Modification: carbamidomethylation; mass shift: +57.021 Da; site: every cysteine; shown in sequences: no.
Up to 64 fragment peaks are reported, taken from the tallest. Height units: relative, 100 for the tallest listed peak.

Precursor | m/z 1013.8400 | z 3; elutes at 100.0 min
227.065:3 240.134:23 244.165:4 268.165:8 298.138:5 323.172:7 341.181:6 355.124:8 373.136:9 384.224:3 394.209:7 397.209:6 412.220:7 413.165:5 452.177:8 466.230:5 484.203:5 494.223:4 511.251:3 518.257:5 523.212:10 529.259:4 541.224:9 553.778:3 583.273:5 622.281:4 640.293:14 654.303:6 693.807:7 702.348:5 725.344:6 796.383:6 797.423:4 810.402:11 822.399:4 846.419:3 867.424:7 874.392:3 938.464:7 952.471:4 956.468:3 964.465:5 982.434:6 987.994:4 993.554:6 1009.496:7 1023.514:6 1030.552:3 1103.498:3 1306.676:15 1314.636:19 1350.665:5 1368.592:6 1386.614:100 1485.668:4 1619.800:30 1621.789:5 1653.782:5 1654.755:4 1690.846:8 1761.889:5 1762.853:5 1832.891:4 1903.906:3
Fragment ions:
* 244.165 = y2+ +PK
* 993.554 = y9+
* 1306.676 = y12+ +PSE
* 1619.800 = y15+ +PSE
* 810.402 = y15++
* 1690.846 = y16+ +A
* 1761.889 = y17+ +A
* 1832.891 = y18+ +A
* 952.471 = y19++ +A
* 987.994 = y20++ +A
* 1023.514 = y21++ +A
* 1314.636 = y27++
* 341.181 = b4+
* 412.220 = b5+ +A
* 323.172 = b4-H2O+
* 394.209 = b5-H2O+
* 384.224 = a5+
* 240.134 = int(APA)
* 298.138 = int(PAE)
* 413.165 = int(PAED)
* 484.203 = int(PAEDA)
* 583.273 = int(PAEDAV)
Interpretation: TAPAAPAEDAVAAAAAAPSEPSEPSRPSPQPK, fairly high
Elemental formula: C130H207N37O47
Theoretical neutral mass: 3038.4945 Da
Precursor mass error: +1.2 ppm
Explained intensity: 37%
From protein: Pleckstrin homology-like domain family A member 2 (PHLDA2, Q53GA4)
Position in protein: 117-148
Protein's organism: Homo sapiens
Neutral mass: 3038.498 Da
Residues whose order the peaks leave open: T1-A4, P6-V11, P18-E20, P21-E23, P24-Q30, P31-K32

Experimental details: The sample material stems from Homo sapiens. The sample: strain: OVISE; material: cultured cells; genotype: ARID1A mutant with tet-inducible wild-type ARID1A; treatment: vehicle (DMSO); time: 96 h; medium: RPMI 1640 with 10% fetal calf serum. The protein sample was treated with trypsin for digestion. Fragmented by HCD.